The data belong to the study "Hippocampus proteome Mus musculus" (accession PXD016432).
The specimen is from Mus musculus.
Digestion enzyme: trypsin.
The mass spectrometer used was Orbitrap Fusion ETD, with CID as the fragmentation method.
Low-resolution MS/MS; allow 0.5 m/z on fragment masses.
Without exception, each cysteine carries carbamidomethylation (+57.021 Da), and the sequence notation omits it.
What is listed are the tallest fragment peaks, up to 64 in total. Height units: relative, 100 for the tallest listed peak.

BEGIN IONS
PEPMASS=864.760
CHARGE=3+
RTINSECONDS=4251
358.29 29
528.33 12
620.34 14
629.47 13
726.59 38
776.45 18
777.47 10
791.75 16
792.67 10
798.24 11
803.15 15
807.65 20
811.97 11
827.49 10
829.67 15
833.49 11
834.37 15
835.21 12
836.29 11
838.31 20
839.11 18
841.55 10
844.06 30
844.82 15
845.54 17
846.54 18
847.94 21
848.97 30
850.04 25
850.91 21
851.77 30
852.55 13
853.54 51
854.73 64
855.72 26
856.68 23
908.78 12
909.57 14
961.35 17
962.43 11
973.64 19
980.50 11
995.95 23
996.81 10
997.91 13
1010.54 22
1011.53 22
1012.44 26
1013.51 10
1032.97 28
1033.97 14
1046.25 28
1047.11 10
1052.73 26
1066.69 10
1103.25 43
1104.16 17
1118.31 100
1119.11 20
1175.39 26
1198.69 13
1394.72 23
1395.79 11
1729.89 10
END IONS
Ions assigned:
358.29,y3 +NPK
528.33,y5 +GL
629.47,y6 +T
776.45,y7 +F
1010.54,y9 +FS
1198.69,y11 +GM
1394.72,b12
726.59,b13 2+ +G
1729.89,b15 +MF
1032.97,b18 2+ +SFT
1118.31,b20 2+ +GL
1175.39,b21 2+ +N
845.54,y8-H2O
846.54,y8-NH3
973.64,b17-H2O 2+
1052.73,b19-H2O 2+
777.47,y7 isotope
1395.79,b12 isotope
Candidate: [Carbamyl]-TPGTWSHITEQIGMFSFTGLNPK (outside chance)
Measured neutral mass: 2591.258 Da